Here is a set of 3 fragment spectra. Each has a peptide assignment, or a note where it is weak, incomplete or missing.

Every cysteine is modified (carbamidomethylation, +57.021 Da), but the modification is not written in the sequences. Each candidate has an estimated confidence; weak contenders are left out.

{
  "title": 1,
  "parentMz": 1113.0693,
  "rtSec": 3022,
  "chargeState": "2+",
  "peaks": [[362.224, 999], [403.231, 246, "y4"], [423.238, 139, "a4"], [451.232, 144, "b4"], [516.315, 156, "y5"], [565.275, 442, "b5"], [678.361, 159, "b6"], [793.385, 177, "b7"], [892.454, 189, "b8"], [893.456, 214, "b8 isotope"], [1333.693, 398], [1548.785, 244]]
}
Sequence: LGE(me)HNIDVLEGNEQFINAAK
Confidence: 35%

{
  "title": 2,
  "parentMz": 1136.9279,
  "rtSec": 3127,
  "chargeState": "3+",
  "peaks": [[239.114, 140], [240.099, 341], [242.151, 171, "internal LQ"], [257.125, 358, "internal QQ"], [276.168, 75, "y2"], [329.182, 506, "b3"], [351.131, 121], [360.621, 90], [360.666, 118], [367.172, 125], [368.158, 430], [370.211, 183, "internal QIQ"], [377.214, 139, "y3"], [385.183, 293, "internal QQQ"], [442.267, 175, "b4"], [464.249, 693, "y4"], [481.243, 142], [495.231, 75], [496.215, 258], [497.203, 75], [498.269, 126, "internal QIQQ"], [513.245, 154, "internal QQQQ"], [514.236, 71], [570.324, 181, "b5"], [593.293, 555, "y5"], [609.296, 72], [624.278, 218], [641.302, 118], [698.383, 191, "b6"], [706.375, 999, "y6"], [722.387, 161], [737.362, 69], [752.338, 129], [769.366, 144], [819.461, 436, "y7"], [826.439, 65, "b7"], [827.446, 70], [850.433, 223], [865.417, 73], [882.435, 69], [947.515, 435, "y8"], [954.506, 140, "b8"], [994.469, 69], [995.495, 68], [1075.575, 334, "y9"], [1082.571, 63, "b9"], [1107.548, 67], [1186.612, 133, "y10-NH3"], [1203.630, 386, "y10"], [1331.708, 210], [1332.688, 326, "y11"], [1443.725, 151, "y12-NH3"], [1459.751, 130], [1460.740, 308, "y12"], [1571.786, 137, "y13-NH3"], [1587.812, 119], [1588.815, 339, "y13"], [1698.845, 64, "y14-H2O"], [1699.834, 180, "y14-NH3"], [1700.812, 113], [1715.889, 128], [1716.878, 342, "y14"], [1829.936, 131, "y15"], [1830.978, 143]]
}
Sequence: SLQIQQQQQQQQLLQQQQ(deam)QQQILESTTR
Confidence: 40%
Competing matches: SLQIQQQQQQQQLLQQQ(deam)QQQQILESTTR, probability 25%; SLQIQQQQQQQQLLQ(deam)QQQQQQILESTTR, probability 15%; SLQIQQQQQQQQLLQQ(deam)QQQQQILESTTR, probability 15%
Organism: Dictyostelium discoideum

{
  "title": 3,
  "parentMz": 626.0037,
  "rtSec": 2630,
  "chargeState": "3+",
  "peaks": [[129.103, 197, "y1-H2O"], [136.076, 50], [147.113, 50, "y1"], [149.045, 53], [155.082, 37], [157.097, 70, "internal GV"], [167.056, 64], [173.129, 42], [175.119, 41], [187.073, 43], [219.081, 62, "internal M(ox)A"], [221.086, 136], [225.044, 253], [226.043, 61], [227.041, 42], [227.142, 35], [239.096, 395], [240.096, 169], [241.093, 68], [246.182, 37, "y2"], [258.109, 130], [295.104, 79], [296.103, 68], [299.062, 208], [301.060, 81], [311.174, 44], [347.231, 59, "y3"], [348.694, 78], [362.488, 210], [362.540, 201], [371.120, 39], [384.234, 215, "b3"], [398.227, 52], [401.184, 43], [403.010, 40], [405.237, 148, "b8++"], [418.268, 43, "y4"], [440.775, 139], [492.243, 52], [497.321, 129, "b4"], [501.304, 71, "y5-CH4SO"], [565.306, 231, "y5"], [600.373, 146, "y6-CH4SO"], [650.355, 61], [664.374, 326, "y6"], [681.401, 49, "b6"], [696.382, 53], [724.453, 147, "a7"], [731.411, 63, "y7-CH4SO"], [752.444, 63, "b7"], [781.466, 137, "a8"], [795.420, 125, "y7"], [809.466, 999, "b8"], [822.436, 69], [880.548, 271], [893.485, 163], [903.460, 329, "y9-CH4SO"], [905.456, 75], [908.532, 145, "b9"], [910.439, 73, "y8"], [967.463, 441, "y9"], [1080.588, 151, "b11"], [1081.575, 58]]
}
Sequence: LNRLPSAGVGDMVM(ox)ATVK at M+1
Confidence: 99%
Elemental formula: C79H139N23O25S2; Cleavages seen: 14 of 17; Organism: Dictyostelium discoideum

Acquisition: Species of origin: Dictyostelium discoideum. Digestion was done with trypsin. Instrument and fragmentation method: Q Exactive, HCD.